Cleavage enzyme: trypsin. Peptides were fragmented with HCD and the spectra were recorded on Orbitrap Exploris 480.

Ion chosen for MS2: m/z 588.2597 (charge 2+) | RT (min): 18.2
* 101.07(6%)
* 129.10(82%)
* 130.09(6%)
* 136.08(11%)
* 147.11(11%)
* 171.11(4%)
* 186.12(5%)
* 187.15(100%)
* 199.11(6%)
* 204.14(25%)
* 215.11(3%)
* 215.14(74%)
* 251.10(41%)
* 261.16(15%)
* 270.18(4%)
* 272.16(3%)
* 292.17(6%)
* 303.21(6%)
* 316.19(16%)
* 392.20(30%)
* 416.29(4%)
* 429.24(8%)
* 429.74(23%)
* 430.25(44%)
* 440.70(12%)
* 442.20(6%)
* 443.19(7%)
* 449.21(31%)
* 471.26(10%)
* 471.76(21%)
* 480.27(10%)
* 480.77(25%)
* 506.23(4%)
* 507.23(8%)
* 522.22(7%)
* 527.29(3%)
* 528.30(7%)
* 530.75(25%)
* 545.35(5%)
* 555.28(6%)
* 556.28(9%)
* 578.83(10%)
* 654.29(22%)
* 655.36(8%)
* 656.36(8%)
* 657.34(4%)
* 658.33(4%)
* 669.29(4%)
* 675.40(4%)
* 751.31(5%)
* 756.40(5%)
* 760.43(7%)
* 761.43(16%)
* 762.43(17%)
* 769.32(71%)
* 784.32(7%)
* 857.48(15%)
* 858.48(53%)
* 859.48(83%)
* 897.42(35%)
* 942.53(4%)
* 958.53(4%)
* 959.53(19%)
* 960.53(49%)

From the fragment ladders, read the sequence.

The uncharged mass of the precursor at m/z 588.2597 (2+) is 1174.505 Da.

Reading from the C-terminal end, the y series starts at water plus a proton (19.018):
y1 147.11: +128.09 = K
y2 204.14: +57.03 = G
y3 261.16: +57.02 = G
y4 392.20: +131.04 = M
y5 507.23: +115.03 = D
y6 654.29: +147.06 = F
y7 769.32: +115.03 = D
y8 897.42: +128.10 = K
From the last y ion up to MH+: 278.09 = maybe D + Y, or F + M, or M + M(+15.99); order not shown

b series, read from the N-terminus, starting from a proton (1.007):
b 522.22: +521.21 = a gap that this step does not resolve
b 669.29: +147.07 = F
b 784.32: +115.03 = D

Result: [gap 278.09]KDFDMGGK, incomplete where a mass is shown.

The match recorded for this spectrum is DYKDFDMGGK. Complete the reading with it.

278.09: DY, 278.090 by calculation
Its calculated mass is 1174.496 Da, and the precursor gives 1174.505.

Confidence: 0.99
Annotation: {"147.11": "y1", "204.14": "y2", "261.16": "y3", "392.20": "y4", "507.23": "y5", "654.29": "y6", "769.32": "y7", "897.42": "y8", "449.21": "y8 2+", "530.75": "y9 2+", "522.22": "b4", "669.29": "b5", "784.32": "b6", "129.10": "y1-H2O", "130.09": "y1-NH3", "186.12": "y2-H2O", "751.31": "y7-H2O", "440.70": "y8-NH3 2+", "251.10": "a2", "506.23": "int KDFD", "136.08": "immonium Y"}
Likely co-fragmented peptide: TLTPSEQLVGK, charge 2, m/z 586.83; its peaks: b2 215.14, y3 303.21, b3 316.19, y4 416.29, y7 760.43, y8 857.48, y9 958.53